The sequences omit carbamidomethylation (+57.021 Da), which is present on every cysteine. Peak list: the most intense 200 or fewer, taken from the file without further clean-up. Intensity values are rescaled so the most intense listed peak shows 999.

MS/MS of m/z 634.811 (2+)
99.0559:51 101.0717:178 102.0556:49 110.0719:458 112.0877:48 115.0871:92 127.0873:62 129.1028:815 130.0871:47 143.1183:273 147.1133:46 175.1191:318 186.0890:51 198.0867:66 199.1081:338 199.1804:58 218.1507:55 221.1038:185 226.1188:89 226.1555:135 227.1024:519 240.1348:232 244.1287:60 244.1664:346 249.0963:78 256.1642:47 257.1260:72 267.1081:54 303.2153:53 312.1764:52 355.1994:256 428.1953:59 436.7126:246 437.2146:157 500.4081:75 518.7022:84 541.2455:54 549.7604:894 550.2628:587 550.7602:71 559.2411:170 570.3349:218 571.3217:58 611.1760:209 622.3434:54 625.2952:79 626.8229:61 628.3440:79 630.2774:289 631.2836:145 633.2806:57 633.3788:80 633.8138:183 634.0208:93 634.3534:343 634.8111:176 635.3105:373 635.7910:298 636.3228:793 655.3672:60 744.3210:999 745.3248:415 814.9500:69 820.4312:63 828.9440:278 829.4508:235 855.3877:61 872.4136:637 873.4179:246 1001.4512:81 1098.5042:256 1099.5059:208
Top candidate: GIPEKNASCHR 99%
Elemental formula: C51H85N19O17S; Calculated monoisotopic mass: 1267.6092 Da; Bond coverage: 8 of 10; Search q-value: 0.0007
Fragment assignments: 744.32 = y6 | 549.76 = y9^2+ | 872.41 = y7 | 550.26 = y9^2+ M+1 | 227.10 = PE internal | 110.07 = H immonium | 745.32 = y6 M+1 | 199.11 = PE-CO internal | 175.12 = y1 | 630.28 = y5 | 143.12 = a2 | 355.20 = PEK internal | 1098.50 = y9 | 436.71 = y7^2+ | 873.42 = y7 M+1 | 1099.51 = y9 M+1 | 634.81 = precursor^2+ | 559.24 = y4 | 437.21 = y7^2+ M+1 | 631.28 = y5 M+1 | 1001.45 = y8 | 550.76 = y9^2+ M+2 | 855.39 = y7-NH3 | 428.20 = y7-NH3^2+ | 541.25 = y9-NH3^2+ | 312.18 = y2 | 186.09 = NA internal | 102.06 = E immonium | 112.09 = R-NH3 immonium

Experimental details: Protease used: trypsin. Instrument used: Q Exactive HF. Fragmentation used: HCD.